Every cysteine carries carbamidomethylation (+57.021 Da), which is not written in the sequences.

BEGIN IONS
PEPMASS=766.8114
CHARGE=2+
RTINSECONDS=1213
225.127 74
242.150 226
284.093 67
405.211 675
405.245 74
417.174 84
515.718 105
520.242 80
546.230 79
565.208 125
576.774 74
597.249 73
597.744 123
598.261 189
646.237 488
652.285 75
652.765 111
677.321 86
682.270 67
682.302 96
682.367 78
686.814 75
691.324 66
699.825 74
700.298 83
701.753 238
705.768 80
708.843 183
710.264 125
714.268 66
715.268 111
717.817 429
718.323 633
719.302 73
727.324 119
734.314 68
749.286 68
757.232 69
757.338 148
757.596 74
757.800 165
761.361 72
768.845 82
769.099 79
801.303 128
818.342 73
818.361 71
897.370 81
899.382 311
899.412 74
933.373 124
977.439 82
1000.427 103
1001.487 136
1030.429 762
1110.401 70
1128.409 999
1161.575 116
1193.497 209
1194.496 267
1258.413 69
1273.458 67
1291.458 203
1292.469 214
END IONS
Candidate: LQYPDDS[Phospho]DDEKK
How sure: near certain
Mods: phosphorylation on S7
Elemental formula: C61H94N15O29P
Calculated mass: 1531.6079 Da
Taxon: Homo sapiens
Neutral mass: 1531.608 Da
Order not shown by the fragments: P4-D6, S7-E10
Peaks accounted for: b2-NH3+ (225.13), b2+ (242.15), b3+ (405.21), y9-H3PO4++ (515.72), y10-H3PO4++ (597.25), y10++ (646.24), y11-NH3++ (701.75), y11++ (710.26), precursor-H3PO4++ (717.82), precursor-H3PO4++ iso1 (718.32), precursor-H2O++ (757.80), y6+ (801.30), y7-H3PO4+ (818.36), y8-H3PO4+ (933.37), y9-H3PO4+ (1030.43), y9-H2O+ (1110.40), y9+ (1128.41), y10-H3PO4+ (1193.50), y10-H3PO4+ iso1 (1194.50), b10+ (1258.41), y10-H2O+ (1273.46), y10+ (1291.46), y10+ iso1 (1292.47)

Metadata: The biological source of the sample is Homo sapiens. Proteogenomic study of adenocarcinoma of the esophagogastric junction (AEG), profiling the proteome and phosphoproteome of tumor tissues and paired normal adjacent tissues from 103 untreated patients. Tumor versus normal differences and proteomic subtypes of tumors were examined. For digestion, trypsin was used. Source instrument: autoflex.